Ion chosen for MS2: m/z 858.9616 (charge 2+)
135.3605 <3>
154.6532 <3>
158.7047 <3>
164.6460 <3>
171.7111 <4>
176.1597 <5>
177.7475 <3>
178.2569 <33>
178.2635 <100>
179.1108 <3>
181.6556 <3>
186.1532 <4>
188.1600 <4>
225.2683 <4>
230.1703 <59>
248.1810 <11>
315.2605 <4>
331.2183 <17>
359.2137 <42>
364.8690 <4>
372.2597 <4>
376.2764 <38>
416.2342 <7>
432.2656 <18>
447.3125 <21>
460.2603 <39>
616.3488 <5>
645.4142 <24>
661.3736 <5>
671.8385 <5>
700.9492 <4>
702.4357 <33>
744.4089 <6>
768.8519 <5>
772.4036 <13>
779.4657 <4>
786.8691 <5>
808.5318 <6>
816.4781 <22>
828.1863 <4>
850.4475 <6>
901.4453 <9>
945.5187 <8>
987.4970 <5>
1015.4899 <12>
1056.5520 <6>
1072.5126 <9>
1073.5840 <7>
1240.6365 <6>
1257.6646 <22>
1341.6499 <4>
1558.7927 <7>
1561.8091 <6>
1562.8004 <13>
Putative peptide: (+229.16)-ETPSQENGPTAK(+229.16) (near certain)
Modified residues: a TMT 6/10/11-plex tag on the N-terminus and a TMT 6/10/11-plex tag on K12; Elemental formula: C67[13C]8H123N17[15N]2O26; Calculated monoisotopic mass: 1715.9096 Da; Intensity explained: 61%; Backbone bonds with an ion: 9 of 11; Order not fixed by the main ion series: P3-S4, P9-T10
Peak annotations:
135.3605 <3> [?]
154.6532 <3> [?]
158.7047 <3> [?]
164.6460 <3> [?]
171.7111 <4> [?]
176.1597 <5> [?]
177.7475 <3> [?]
178.2569 <33> [?]
178.2635 <100> [?]
179.1108 <3> [?]
181.6556 <3> [?]
186.1532 <4> [?]
188.1600 <4> [?]
225.2683 <4> [?]
230.1703 <59> [cleaved tag]
248.1810 <11> [?]
315.2605 <4> [?]
331.2183 <17> [a1]
359.2137 <42> [b1]
364.8690 <4> [?]
372.2597 <4> [?]
376.2764 <38> [y1]
416.2342 <7> [?]
432.2656 <18> [a2]
447.3125 <21> [y2]
460.2603 <39> [b2]
616.3488 <5> [?]
645.4142 <24> [y4]
661.3736 <5> [?]
671.8385 <5> [?]
700.9492 <4> [?]
702.4357 <33> [y5]
744.4089 <6> [a5]
768.8519 <5> [?]
772.4036 <13> [b5]
779.4657 <4> [?]
786.8691 <5> [?]
808.5318 <6> [?]
816.4781 <22> [y6]
828.1863 <4> [?]
850.4475 <6> [parent-NH3 2+]
901.4453 <9> [b6]
945.5187 <8> [y7]
987.4970 <5> [a7]
1015.4899 <12> [b7]
1056.5520 <6> [y8-NH3]
1072.5126 <9> [b8]
1073.5840 <7> [y8]
1240.6365 <6> [y10-NH3]
1257.6646 <22> [y10]
1341.6499 <4> [b11]
1558.7927 <7> [?]
1561.8091 <6> [?]
1562.8004 <13> [?]

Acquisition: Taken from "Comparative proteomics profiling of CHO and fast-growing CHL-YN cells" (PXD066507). Species sampled: Cricetulus griseus. Recorded for this sample: tmt channels: CHO-K1-IgG cells, CHL-YN-IgG cells, lung tissue (triplicates); fraction: 12. The digesting enzyme was trypsin. The instrument in this experiment was Orbitrap Fusion Lumos; ions were fragmented by HCD.